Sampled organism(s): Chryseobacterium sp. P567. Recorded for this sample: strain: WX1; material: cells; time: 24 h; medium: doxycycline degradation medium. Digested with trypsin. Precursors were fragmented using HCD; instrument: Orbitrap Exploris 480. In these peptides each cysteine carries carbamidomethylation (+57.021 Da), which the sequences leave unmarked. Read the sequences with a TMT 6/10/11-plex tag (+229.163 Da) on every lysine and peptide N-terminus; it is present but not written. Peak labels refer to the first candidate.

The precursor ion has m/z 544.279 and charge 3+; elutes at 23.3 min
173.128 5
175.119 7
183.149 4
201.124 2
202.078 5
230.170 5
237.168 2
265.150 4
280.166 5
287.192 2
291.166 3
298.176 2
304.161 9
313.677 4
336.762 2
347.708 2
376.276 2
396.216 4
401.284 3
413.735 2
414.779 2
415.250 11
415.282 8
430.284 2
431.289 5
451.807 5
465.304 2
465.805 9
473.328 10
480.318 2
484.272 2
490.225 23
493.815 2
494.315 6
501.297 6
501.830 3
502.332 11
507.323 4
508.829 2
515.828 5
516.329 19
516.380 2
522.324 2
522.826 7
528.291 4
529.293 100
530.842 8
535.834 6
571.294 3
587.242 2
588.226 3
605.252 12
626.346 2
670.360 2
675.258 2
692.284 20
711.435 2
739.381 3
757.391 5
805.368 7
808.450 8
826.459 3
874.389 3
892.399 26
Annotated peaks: y1 +R = 175.119; y2 +E = 304.161; y4 +GE = 490.225; y5 +N(+0.98) = 605.252; y6 +S = 692.284; y7 +L = 805.368; y8 +S = 892.399; b1 +G = 287.192; b2 +Q = 415.250; b3 +N = 529.293; b4 +P = 626.346; b6 +LS = 826.459; y5-H2O = 587.242; y5-NH3 = 588.226; y6-NH3 = 675.258; y8-H2O = 874.389; b6-H2O = 808.450; a3 = 501.297; internal LS-CO = 173.128; internal LS = 201.124; internal PLS-H2O = 280.166; internal PLS = 298.176; whole tag = 230.170
Proposed peptide: GQNPLSLSN(+0.98)GEER
Estimated confidence: very strong
Elemental formula: C64[13C]4H112N19[15N]O26
Calculated monoisotopic mass: 1629.8161 Da
Share of listed intensity explained: 60%
Bond coverage: 11 of 12
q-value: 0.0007
Precursor neutral mass: 1629.815 Da
Order not fixed by the main ion series: G10-E11